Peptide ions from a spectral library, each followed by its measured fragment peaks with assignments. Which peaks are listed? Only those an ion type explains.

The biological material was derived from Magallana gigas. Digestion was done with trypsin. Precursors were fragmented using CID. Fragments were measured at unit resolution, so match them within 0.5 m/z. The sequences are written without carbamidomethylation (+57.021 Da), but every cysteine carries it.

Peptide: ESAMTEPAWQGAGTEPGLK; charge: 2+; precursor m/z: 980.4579
<peaks>
- 414.30  21 y4
- 502.18  7 b5-H2O
- 543.37  3 y5
- 631.33  21 b6-H2O
- 644.44  4 y6
- 649.30  11 b6
- 650.44  3 b6 13C
- 656.44  9 y13^2
- 701.45  9 y7
- 772.49  5 y8
- 799.36  4 b8-H2O
- 817.36  3 b8
- 829.52  27 y9
- 830.56  8 y9 13C
- 836.90  6 y16^2
- 940.46  8 y10-NH3
- 941.54  4 y10-NH3 13C
- 957.57  28 y10
- 958.47  12 y10 13C
- 986.43  4 b9-NH3
- 1003.39  6 b9
- 1113.55  6 b10-H2O
- 1131.50  7 b10
- 1143.62  17 y11
- 1144.65  9 y11 13C
- 1242.70  3 b12-NH3
- 1259.72  5 b12
- 1260.63  5 b12 13C
- 1293.77  5 y13-H2O
- 1311.70  100 y13
- 1312.65  81 y13 13C
- 1440.69  11 y14
- 1441.79  8 y14 13C
- 1528.72  3 b15-H2O
- 1529.66  5 b15-NH3
- 1541.81  5 y15
- 1546.72  10 b15
- 1547.68  8 b15 13C
</peaks>
Confidence: 0.99

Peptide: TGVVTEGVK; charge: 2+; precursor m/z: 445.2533
<peaks>
- 159.09  7 b2
- 258.24  25 b3
- 303.30  3 y3
- 357.32  11 b4
- 366.36  10 y7^2
- 432.33  5 y4
- 436.27  21 p-H2O^2
- 533.28  36 y5
- 534.23  3 y5 13C
- 632.37  100 y6
- 633.38  9 y6 13C
- 731.44  21 y7
- 732.41  2 y7 13C
- 743.38  4 b8
- 788.46  4 y8
</peaks>
Confidence: 0.99

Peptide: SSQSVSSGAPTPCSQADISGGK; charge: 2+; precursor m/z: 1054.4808
<peaks>
- 348.37  8 y4
- 461.35  4 y5
- 471.17  5 b5-H2O
- 489.30  4 b5
- 560.36  3 y11^2
- 647.45  3 y7
- 702.41  3 b8-H2O
- 720.37  3 b8
- 773.32  15 b9-H2O
- 775.40  3 y8
- 791.36  13 b9
- 792.39  4 b9 13C
- 810.38  4 y17^2
- 862.41  5 y9
- 967.56  3 y20^2
- 971.45  7 b11-H2O
- 989.42  8 b11
- 990.59  2 b11 13C
- 1119.46  46 y11
- 1120.47  20 y11 13C
- 1220.56  3 y12
- 1299.55  4 y13-H2O
- 1317.58  100 y13
- 1318.62  45 y13 13C
- 1388.68  9 y14
- 1389.64  5 y14 13C
- 1445.68  15 y15
- 1446.71  8 y15 13C
- 1532.65  12 y16 or b16
- 1619.77  15 y17
- 1620.77  12 y17 13C
- 1647.81  3 b17
- 1760.83  10 b18
- 1761.82  3 b18 13C
</peaks>
Confidence: 0.99

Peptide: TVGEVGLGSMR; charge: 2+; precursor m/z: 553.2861
<peaks>
- 173.12  16 a2
- 201.11  16 b2
- 240.18  8 b3-H2O
- 359.27  15 a4
- 387.33  17 b4
- 450.29  27 y4
- 451.49  11 y4 13C
- 453.44  12 y9^2
- 468.29  18 b5-H2O
- 486.34  18 b5
- 525.38  9 b6-H2O
- 544.44  84 p-H2O^2
- 563.31  8 y5
- 620.35  64 y6
- 621.39  12 y6 13C
- 638.37  9 b7-H2O
- 656.38  9 b7
- 695.39  8 b8-H2O
- 719.31  51 y7
- 720.41  13 y7 13C
- 905.45  100 y9
- 906.42  25 y9 13C
</peaks>
Confidence: 0.99